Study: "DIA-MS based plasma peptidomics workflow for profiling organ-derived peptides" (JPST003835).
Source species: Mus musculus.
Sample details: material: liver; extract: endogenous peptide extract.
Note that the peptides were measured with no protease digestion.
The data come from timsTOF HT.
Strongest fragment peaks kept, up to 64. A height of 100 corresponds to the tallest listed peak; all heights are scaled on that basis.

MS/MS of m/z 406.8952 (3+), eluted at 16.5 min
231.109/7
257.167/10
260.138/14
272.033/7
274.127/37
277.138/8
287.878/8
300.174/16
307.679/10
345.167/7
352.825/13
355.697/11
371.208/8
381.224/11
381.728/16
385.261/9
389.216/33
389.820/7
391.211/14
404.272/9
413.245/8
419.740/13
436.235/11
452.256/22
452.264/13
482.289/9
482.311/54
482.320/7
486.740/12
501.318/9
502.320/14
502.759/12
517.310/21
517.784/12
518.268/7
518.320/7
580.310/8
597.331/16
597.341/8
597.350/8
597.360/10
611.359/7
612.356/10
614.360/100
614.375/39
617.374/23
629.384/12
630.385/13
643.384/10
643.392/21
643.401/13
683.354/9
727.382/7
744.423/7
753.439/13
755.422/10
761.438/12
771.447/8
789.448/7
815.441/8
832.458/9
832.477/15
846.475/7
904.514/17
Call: LAMAAFPKKQN, 99%
Modified residues: none | Molecular formula: C55H91N15O14S | Matched intensity: 35% | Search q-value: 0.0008 | Measured neutral mass: 1217.664 Da
Peak assignments:
| m/z | ion |
|---|---|
| 389.216 | y3 |
| 517.310 | y4 |
| 614.360 | y5 |
| 307.679 | y5++ |
| 761.438 | y6 |
| 381.224 | y6++ |
| 832.458 | y7 |
| 452.256 | y8++ |
| 517.784 | y9++ |
| 597.331 | y5-NH3 |
| 815.441 | y7-NH3 |
| 482.311 | internal PKKQ |
| 501.318 | internal FPKK |